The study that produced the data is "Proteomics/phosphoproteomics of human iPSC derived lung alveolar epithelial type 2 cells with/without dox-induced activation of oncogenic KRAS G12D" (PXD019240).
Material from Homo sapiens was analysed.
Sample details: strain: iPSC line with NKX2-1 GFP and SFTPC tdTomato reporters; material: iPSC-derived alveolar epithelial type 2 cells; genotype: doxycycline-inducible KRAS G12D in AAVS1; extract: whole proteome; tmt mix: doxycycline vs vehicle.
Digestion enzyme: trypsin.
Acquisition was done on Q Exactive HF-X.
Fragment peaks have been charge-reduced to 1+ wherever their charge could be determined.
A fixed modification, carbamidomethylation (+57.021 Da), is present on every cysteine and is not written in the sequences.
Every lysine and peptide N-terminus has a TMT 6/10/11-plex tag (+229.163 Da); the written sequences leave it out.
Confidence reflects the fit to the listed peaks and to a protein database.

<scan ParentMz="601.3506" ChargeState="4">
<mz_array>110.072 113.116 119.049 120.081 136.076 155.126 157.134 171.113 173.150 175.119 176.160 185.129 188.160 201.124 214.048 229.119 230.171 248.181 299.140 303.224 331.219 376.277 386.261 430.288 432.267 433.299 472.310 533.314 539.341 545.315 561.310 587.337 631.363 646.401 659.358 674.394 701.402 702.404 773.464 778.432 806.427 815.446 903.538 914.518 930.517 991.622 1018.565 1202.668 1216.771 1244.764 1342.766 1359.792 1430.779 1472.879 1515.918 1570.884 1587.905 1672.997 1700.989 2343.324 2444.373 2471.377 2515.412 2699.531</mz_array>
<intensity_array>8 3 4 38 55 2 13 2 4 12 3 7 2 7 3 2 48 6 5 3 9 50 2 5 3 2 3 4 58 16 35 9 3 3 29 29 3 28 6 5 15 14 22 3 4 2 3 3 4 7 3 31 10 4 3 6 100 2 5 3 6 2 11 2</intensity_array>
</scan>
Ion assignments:
136.076,Y immonium
201.124,int(DL-CO)
229.119,int(DL)
230.171,tag ion
303.224,a1
331.219,b1
376.277,y1
432.267,b2
472.310,int(NK)
533.314,a3
539.341,y2
561.310,b3
587.337,int(NKD)
646.401,a4
674.394,b4
701.402,int(KDLD)
702.404,y3
773.464,b5
930.517,y5
1216.771,a7
1244.764,b7
1342.766,b8-NH3
1359.792,b8
1472.879,b9
1570.884,b10-NH3
1587.905,b10
1672.997,a11
1700.989,b11
Peptide: TTELVNKDLDIYYK (confidence 99%)
Mods: only the fixed ones
Chemical formula: C102[13C]12H183N20[15N]3O32
Calculated monoisotopic mass: 2401.3713 Da
Precursor mass error: +0.8 ppm
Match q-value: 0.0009
Source protein: DNA repair protein RAD50 (RAD50, Q92878)
Precursor neutral mass: 2401.373 Da